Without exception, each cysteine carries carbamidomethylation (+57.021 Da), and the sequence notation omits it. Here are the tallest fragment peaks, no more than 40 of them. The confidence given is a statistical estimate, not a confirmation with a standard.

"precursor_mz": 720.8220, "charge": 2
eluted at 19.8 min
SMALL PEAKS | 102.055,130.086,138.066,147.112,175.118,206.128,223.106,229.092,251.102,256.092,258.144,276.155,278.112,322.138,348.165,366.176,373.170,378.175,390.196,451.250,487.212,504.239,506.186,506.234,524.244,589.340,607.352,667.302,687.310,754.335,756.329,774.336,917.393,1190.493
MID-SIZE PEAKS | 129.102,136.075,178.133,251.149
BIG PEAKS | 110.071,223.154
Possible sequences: {"HIDSAYSYNNEK": "99%"}
PTMs: none; Chemical formula: C62H89N17O23; Error: -1.6 ppm; Bond coverage: 9 of 11; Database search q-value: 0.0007; From protein: Aldo-keto reductase family 1 member C23-like protein (PGFS, Q6W8P9); Location: 48-59; Taxon: Equus caballus; Observed mass: 1439.629 Da
Peak annotations: 147.11 is y1; 276.16 is y2; 390.20 is y3; 504.24 is y4; 667.30 is y5; 754.34 is y6; 917.39 is y7; 1190.49 is y10; 251.15 is b2; 366.18 is b3; 524.24 is b5; 687.31 is b6; 774.34 is b7; 129.10 is y1-H2O; 130.09 is y1-NH3; 258.14 is y2-H2O; 373.17 is y3-NH3; 487.21 is y4-NH3; 348.17 is b3-H2O; 506.23 is b5-H2O; 756.33 is b7-H2O; 223.15 is a2; 223.11 is internal YS-CO; 229.09 is internal NN; 251.10 is internal YS; 278.11 is internal YN; 322.14 is internal SAY; 102.06 is immonium E; 110.07 is immonium H; 136.08 is immonium Y

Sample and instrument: The material is from Equus caballus. Sample conditions: material: synovial fluid; extract: ProteoMiner depleted. The digesting enzyme was trypsin. What were the spectra measured on? Q Exactive.